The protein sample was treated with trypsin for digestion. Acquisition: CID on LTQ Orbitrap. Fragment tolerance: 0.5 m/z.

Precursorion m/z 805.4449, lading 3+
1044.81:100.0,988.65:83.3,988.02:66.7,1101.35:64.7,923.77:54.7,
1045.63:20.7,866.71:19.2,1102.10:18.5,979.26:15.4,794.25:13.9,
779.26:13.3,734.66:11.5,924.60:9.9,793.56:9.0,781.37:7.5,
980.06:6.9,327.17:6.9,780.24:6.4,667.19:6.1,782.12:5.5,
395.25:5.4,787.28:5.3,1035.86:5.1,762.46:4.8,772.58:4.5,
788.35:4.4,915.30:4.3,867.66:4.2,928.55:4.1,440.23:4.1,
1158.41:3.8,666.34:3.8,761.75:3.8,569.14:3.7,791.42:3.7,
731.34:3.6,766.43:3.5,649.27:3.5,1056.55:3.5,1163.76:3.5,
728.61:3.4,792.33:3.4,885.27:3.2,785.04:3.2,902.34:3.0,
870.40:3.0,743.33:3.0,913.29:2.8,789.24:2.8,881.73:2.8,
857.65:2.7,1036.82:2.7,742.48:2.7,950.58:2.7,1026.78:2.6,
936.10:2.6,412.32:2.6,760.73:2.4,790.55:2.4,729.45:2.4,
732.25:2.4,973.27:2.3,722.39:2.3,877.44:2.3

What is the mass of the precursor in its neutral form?
2413.313 Da, found by subtracting 1.00728 from the m/z and multiplying the difference by 3.

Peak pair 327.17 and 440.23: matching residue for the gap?
Delta = 113.06; match: leucine or isoleucine (L/I) (residue mass 113.08).

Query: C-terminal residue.
Lysine, symbol K.

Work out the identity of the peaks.
* 327.17 = b3
* 440.23 = b4
* 734.66 = y18+++
* 742.48 = y6
* 779.26 = b7-NH3
* 780.24 = b7-NH3 13C
* 866.71 = y14++
* 923.77 = y15++
* 928.55 = y7
* 979.26 = y16-H2O++
* 988.02 = y16++
* 1044.81 = y17++
* 1101.35 = y18++

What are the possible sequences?
* VNLLENLGTQFEQWNLLVRK (99%)

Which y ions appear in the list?
y6, y7, y14, y15, y16, y17 and y18.

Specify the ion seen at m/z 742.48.
m/z 742.48 is due to y6, that is, the last 6 residues (NLLVRK), charge 1+.